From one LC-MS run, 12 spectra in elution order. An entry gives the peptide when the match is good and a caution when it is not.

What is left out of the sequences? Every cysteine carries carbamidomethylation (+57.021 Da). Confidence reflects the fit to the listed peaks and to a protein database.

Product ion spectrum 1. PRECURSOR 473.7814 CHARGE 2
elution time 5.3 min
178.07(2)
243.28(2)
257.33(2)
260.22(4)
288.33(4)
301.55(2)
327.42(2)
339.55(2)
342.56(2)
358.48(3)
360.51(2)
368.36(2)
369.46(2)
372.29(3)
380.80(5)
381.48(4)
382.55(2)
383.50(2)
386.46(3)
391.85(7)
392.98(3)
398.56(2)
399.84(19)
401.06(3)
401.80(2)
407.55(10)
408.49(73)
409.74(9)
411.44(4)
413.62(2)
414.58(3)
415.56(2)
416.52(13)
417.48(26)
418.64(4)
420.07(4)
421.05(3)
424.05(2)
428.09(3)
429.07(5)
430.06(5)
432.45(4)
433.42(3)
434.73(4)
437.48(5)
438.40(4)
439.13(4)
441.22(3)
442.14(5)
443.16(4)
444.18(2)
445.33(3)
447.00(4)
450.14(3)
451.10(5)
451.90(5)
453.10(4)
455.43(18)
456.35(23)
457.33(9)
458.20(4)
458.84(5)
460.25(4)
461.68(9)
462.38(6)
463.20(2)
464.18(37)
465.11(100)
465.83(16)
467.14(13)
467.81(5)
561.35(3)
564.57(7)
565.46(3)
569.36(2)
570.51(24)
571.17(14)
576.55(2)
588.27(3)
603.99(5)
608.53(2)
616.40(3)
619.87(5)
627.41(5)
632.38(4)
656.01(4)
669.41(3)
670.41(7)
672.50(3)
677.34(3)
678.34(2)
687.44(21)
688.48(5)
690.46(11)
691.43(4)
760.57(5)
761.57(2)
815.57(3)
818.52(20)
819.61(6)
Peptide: KKEETAKL
Chance of being right: 95%
PTMs: none; Theoretical neutral mass: 945.5495 Da; Error: -1.3 ppm; Cleavages seen: 6 of 7; From protein: Elongation factor 2 (EEF2, P13639)
Annotated peaks:
| m/z | ion |
|---|---|
| 465.11 | p-H2O++ |
| 408.49 | b7++ |
| 687.44 | b6 |
| 818.52 | y7 |
| 690.46 | y6 |
| 409.74 | y7++ |
| 670.41 | b6-NH3 |
| 819.61 | y7 iso1 |
| 688.48 | b6 iso1 |
| 260.22 | y2 |
| 691.43 | y6 iso1 |
| 616.40 | b5 |
| 669.41 | b6-H2O |
| 815.57 | b7 |
| 561.35 | y5 |
| 257.33 | b2 |
| 368.36 | b3-H2O |

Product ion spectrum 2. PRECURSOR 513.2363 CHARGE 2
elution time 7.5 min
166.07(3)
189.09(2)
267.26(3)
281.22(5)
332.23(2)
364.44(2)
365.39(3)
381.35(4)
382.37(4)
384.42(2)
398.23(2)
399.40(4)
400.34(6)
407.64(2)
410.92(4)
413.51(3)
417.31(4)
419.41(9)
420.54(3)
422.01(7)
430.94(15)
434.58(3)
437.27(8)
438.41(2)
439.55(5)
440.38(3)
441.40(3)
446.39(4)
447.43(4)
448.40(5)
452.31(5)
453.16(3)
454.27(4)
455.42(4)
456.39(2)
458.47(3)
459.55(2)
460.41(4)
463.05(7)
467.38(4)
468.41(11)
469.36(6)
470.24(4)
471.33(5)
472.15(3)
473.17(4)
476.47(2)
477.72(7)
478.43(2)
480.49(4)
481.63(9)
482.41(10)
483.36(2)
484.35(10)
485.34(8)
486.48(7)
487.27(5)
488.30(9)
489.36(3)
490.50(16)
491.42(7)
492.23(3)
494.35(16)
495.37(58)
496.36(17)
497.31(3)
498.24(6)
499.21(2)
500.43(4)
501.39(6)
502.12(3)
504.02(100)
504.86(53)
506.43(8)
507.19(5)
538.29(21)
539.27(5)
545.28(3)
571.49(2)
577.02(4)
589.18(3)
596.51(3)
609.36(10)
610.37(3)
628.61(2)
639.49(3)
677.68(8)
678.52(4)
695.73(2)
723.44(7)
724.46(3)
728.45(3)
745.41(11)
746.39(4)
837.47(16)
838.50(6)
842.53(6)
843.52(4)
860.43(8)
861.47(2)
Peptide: TSNNATRDF
Chance of being right: 99%
PTMs: none; Theoretical neutral mass: 1024.4574 Da; Error: +0.6 ppm; Cleavages seen: 7 of 8; From protein: 26S proteasome non-ATPase regulatory subunit 3 (PSMD3, O43242)
Annotated peaks:
| m/z | ion |
|---|---|
| 504.02 | p-H2O++ |
| 538.29 | y4 |
| 837.47 | y7 |
| 430.94 | b8++ |
| 745.41 | b7 |
| 609.36 | y5 |
| 419.41 | y7++ |
| 488.30 | b5 |
| 860.43 | b8 |
| 437.27 | y3 |
| 723.44 | y6 |
| 838.50 | y7 iso1 |
| 281.22 | y2 |
| 539.27 | y4 iso1 |
| 417.31 | b4 |
| 746.39 | b7 iso1 |
| 724.46 | y6 iso1 |
| 489.36 | b5 iso1 |
| 166.07 | y1 |
| 610.37 | y5 iso1 |
| 438.41 | y3 iso1 |
| 189.09 | b2 |
| 861.47 | b8 iso1 |

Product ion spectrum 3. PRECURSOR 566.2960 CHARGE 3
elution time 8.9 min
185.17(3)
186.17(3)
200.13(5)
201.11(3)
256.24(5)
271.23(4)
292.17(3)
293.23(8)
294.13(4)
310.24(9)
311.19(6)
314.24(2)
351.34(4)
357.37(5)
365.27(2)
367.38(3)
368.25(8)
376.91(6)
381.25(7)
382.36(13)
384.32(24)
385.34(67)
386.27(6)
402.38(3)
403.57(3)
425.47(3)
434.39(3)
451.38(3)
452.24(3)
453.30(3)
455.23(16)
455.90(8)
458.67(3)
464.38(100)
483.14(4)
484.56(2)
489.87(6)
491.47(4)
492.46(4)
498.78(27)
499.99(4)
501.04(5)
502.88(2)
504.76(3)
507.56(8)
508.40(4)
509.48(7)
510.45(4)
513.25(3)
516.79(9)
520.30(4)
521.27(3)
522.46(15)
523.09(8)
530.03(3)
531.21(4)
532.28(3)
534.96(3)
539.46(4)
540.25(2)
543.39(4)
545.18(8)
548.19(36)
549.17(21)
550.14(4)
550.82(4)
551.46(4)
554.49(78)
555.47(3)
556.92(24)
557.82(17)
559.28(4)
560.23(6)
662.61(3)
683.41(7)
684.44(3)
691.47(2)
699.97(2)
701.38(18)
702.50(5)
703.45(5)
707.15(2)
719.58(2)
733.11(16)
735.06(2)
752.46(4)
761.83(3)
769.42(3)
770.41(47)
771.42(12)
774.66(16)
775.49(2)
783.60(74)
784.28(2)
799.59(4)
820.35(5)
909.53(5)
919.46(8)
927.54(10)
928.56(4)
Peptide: VGKTPEASPEPKDQTL
Chance of being right: 98%
PTMs: none; Theoretical neutral mass: 1695.8679 Da; Error: -1.0 ppm; Cleavages seen: 4 of 15; From protein: 26S proteasome non-ATPase regulatory subunit 1 (PSMD1, Q99460)
Annotated peaks:
| m/z | ion |
|---|---|
| 464.38 | y8++ |
| 783.60 | b15++ |
| 770.41 | b8 |
| 498.78 | b10++ or y9-H2O++ |
| 701.38 | y6 |
| 774.66 | b15-H2O++ |
| 733.11 | b14++ |
| 455.23 | y8-H2O++ or a5 |
| 771.42 | b8 iso1 |
| 927.54 | y8 |
| 368.25 | b4-H2O |
| 702.50 | y6 iso1 |
| 928.56 | y8 iso1 |

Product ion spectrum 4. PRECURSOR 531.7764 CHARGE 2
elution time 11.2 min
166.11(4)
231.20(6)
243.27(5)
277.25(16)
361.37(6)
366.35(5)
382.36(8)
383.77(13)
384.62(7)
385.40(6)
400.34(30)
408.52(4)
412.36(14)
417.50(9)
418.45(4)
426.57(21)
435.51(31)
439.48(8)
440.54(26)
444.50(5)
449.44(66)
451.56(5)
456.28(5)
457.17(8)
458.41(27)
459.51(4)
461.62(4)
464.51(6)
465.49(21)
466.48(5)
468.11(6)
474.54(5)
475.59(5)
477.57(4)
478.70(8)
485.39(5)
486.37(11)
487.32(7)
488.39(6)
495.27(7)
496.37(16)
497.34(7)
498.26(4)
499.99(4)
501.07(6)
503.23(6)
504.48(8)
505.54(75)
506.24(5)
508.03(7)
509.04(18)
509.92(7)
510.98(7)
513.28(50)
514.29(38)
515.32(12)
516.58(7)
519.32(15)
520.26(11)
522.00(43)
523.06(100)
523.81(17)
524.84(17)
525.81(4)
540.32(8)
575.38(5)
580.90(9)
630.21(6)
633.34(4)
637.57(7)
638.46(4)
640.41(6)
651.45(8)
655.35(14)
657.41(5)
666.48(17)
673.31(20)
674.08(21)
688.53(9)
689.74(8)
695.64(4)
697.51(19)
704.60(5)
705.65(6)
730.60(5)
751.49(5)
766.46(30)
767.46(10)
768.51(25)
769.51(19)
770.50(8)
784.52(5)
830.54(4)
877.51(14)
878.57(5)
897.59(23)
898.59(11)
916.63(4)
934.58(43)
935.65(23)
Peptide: KGPEKDIEF
Chance of being right: 95%
PTMs: none; Theoretical neutral mass: 1061.5393 Da; Error: -1.0 ppm; Cleavages seen: 7 of 8; From protein: Metalloproteinase inhibitor 2 (TIMP2, P16035)
Annotated peaks:
| m/z | ion |
|---|---|
| 523.06 | p-H2O++ |
| 449.44 | b8++ |
| 934.58 | y8 |
| 768.51 | b7 |
| 897.59 | b8 |
| 935.65 | y8 iso1 |
| 277.25 | y2-H2O |
| 877.51 | y7 |
| 412.36 | b4 |
| 655.35 | b6 |
| 898.59 | b8 iso1 |
| 651.45 | y5 |
| 540.32 | b5 |
| 878.57 | y7 iso1 |
| 751.49 | b7-NH3 |
| 166.11 | y1 |
| 633.34 | y5-H2O |

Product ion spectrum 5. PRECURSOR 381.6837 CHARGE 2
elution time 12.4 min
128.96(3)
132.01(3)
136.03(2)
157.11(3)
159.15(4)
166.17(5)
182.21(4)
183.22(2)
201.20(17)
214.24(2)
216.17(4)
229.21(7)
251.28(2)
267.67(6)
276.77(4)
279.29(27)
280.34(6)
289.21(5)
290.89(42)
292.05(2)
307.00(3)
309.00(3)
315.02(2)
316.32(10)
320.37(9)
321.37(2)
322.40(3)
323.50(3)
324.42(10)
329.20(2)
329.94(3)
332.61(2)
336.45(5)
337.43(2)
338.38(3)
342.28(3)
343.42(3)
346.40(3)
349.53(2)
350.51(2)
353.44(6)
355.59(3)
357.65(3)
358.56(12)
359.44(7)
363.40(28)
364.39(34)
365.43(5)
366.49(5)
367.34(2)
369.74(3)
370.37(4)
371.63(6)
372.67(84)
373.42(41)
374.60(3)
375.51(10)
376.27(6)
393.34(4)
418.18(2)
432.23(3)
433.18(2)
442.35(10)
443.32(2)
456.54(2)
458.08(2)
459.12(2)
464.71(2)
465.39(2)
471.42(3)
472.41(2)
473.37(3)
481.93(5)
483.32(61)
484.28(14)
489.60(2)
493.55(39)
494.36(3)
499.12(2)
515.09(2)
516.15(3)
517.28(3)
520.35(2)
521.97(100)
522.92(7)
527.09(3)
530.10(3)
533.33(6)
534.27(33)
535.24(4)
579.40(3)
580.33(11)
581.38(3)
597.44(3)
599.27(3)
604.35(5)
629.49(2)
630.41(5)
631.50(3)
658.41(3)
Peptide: not identified

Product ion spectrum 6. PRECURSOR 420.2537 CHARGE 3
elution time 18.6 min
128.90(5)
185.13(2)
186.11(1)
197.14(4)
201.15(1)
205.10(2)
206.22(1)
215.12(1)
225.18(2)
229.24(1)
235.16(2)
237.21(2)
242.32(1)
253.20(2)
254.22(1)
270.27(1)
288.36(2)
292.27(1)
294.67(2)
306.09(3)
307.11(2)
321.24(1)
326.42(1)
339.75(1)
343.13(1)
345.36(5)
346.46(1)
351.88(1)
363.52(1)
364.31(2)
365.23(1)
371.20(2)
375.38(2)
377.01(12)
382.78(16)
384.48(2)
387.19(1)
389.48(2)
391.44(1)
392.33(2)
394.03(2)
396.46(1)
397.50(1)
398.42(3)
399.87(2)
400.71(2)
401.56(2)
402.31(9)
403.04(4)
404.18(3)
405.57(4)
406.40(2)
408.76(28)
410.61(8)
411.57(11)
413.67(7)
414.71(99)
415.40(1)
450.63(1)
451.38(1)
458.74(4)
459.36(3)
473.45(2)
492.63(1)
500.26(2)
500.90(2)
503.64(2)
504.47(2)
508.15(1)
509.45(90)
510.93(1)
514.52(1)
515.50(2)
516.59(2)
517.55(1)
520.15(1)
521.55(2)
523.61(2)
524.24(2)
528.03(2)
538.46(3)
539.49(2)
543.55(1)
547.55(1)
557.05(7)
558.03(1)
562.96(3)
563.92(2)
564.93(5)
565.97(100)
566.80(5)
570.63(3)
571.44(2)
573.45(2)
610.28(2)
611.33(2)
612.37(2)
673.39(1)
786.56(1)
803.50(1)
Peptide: none found

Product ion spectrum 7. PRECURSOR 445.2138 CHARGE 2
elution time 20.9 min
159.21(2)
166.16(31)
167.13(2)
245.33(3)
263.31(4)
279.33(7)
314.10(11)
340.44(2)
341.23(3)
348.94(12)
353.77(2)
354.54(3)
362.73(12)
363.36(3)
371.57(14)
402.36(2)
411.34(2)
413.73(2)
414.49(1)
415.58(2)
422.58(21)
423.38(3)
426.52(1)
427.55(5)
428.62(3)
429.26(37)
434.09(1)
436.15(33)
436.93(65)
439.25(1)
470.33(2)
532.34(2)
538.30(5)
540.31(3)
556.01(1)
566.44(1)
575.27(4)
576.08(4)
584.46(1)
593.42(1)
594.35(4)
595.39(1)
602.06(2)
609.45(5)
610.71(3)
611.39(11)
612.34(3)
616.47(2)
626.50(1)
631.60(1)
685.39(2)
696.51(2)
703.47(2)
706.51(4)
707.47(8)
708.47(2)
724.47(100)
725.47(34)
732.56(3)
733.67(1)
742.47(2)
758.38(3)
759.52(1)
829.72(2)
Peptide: WSHEALF
Chance of being right: 95%
PTMs: none; Theoretical neutral mass: 888.4130 Da; Error: +0.0 ppm; Cleavages seen: 5 of 6; From protein: Galectin-3-binding protein (LGALS3BP, Q08380)
Annotated peaks:
| m/z | ion |
|---|---|
| 724.47 | b6 |
| 725.47 | b6 iso1 |
| 436.15 | p-H2O++ |
| 166.16 | y1 |
| 362.73 | b6++ |
| 611.39 | b5 |
| 707.47 | b6-NH3 |
| 279.33 | y2 |
| 706.51 | b6-H2O |
| 612.34 | b5 iso1 |
| 540.31 | b4 |
| 708.47 | b6-NH3 iso1 |
| 703.47 | y6 |
| 411.34 | b3 |

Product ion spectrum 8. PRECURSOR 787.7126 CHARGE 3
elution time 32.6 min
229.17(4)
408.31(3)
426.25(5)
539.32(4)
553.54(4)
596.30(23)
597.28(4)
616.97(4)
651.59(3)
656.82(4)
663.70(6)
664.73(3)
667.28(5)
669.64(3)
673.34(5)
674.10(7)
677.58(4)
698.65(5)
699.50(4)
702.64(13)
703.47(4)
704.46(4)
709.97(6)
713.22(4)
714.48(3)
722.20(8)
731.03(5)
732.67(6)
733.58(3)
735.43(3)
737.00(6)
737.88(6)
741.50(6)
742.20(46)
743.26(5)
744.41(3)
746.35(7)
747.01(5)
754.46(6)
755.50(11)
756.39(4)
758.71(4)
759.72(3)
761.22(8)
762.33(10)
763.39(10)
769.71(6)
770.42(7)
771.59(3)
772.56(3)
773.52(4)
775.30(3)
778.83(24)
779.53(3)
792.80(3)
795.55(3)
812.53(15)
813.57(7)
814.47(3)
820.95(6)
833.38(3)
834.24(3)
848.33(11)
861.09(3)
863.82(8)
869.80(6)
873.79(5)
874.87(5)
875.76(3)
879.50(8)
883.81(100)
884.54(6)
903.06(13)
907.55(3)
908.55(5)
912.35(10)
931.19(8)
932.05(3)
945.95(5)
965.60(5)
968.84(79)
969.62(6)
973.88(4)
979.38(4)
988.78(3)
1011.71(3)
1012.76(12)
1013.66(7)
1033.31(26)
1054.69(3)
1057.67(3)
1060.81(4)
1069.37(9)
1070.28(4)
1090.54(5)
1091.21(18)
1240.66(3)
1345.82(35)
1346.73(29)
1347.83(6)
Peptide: none found

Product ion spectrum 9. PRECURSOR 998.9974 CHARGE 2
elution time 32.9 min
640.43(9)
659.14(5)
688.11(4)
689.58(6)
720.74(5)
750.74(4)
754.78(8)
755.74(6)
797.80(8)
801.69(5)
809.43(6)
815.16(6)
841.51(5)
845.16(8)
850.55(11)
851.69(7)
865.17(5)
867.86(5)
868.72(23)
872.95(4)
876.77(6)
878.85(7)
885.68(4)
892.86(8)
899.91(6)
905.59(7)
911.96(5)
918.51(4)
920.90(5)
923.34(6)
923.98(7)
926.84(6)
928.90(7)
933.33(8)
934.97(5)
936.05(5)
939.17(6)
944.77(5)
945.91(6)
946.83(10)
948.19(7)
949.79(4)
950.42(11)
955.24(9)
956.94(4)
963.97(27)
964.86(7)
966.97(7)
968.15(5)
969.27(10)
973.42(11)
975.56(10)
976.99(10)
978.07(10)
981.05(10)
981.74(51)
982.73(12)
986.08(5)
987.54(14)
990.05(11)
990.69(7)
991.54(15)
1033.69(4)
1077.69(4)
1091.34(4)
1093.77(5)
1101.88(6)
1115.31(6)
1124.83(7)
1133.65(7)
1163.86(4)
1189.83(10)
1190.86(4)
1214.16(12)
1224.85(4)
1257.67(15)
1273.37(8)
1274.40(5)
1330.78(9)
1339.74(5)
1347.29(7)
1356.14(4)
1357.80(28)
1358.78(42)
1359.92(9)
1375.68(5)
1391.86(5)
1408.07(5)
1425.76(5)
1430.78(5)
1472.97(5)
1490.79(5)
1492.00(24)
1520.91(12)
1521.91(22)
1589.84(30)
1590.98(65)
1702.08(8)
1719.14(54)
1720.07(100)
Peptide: EFSIYPAPQVSTAVVEPY
Chance of being right: 45%
Other possibilities: anything else [55%]
Annotated peaks:
| m/z | ion |
|---|---|
| 1719.14 | b16 |
| 1589.84 | b15 |
| 1357.80 | y13 |
| 1520.91 | y14 |
| 990.05 | p-H2O++ |
| 1189.83 | y11 |
| 640.43 | b5 |
| 1702.08 | b16-NH3 |
| 905.59 | b8 |
| 1339.74 | y13-H2O |
| 1490.79 | b14 |
| 1472.97 | b14-H2O |
| 1391.86 | b13 |
| 1033.69 | b9 |
| 1190.86 | y11 iso1 |

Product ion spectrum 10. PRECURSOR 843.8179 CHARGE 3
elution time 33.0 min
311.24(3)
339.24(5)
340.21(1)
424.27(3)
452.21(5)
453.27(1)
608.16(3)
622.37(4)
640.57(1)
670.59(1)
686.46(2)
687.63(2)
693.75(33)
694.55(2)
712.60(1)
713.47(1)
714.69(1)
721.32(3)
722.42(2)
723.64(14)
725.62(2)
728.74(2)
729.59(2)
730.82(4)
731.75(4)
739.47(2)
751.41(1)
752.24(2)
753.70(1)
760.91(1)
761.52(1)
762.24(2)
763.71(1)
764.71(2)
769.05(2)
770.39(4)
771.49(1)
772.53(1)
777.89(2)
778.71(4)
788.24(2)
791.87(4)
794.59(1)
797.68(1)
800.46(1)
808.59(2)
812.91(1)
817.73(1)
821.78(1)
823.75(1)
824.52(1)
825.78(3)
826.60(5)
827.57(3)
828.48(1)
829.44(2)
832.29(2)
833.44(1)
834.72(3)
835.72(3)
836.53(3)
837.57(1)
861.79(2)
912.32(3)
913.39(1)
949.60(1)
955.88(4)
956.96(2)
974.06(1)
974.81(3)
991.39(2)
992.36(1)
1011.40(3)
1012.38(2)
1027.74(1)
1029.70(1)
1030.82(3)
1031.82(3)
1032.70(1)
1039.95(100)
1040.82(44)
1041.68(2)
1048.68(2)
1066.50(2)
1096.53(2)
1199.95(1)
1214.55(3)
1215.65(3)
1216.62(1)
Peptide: unassigned

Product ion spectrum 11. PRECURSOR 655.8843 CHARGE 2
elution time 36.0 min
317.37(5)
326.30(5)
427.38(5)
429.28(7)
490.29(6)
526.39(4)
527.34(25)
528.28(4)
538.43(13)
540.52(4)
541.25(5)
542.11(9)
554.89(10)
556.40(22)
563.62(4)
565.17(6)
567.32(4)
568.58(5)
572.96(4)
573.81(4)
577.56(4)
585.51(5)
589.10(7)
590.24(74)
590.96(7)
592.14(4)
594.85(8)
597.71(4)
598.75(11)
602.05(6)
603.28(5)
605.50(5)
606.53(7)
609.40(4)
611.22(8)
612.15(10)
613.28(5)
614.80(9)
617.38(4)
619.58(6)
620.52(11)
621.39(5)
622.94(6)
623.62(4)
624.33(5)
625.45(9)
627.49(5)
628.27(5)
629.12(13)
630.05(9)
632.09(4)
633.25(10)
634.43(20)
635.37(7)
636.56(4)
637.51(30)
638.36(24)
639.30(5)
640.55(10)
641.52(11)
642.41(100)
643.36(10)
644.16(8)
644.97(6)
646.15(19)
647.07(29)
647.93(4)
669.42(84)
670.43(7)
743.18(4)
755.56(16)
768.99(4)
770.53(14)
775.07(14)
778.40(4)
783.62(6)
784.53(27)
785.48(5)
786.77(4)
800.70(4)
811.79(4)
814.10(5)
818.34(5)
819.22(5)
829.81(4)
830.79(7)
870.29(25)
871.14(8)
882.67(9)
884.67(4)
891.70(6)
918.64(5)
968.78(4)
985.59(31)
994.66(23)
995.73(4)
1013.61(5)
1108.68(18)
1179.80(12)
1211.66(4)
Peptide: no reliable match

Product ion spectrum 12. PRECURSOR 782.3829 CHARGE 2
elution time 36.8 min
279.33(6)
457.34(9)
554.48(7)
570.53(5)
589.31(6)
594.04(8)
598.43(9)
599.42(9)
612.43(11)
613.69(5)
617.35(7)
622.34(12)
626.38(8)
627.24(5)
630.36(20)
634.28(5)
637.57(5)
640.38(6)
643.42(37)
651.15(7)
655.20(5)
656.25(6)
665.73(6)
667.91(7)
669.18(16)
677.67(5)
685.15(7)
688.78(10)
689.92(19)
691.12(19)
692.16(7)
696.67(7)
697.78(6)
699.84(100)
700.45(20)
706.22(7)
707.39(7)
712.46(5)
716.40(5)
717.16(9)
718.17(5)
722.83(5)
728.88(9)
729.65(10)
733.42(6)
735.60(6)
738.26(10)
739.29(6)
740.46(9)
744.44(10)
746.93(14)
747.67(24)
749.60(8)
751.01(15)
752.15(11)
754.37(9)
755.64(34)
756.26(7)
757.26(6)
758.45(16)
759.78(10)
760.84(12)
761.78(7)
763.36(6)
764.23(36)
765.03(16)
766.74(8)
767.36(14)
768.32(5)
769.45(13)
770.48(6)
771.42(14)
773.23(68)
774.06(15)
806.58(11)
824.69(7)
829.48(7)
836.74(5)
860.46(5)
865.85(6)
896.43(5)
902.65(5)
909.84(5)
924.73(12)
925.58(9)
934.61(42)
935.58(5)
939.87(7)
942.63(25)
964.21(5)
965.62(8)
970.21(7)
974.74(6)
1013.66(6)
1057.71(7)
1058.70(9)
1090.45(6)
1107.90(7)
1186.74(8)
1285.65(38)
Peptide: NSEEGIQALDEVIF
Chance of being right: 95%
PTMs: none; Theoretical neutral mass: 1562.7464 Da; Error: +3.1 ppm; Cleavages seen: 7 of 13; From protein: Asparagine synthetase [glutamine-hydrolyzing] (ASNS, P08243)
Annotated peaks:
| m/z | ion |
|---|---|
| 773.23 | p-H2O++ |
| 934.61 | y8 |
| 1285.65 | b12 |
| 942.63 | b9 |
| 630.36 | b6 |
| 758.45 | b7 |
| 622.34 | y5 |
| 612.43 | b6-H2O |
| 806.58 | y7 |
| 740.46 | b7-H2O |
| 1186.74 | b11 |
| 1057.71 | b10 |
| 829.48 | b8 |
| 735.60 | y6 |
| 279.33 | y2 |
| 935.58 | y8 iso1 |

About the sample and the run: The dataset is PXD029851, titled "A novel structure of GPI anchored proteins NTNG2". Source species: Homo sapiens. Conditions of this sample: strain: Expi293F; material: purified protein from PI-PLC-released cell supernatant; genotype: transient expression of HA-NTNG2; extract: HA affinity purification, in-gel chymotrypsin digest. Proteins were proteolysed with chymotrypsin. Data were collected on LTQ Orbitrap Velos. Fragment m/z values are accurate only to about 0.5.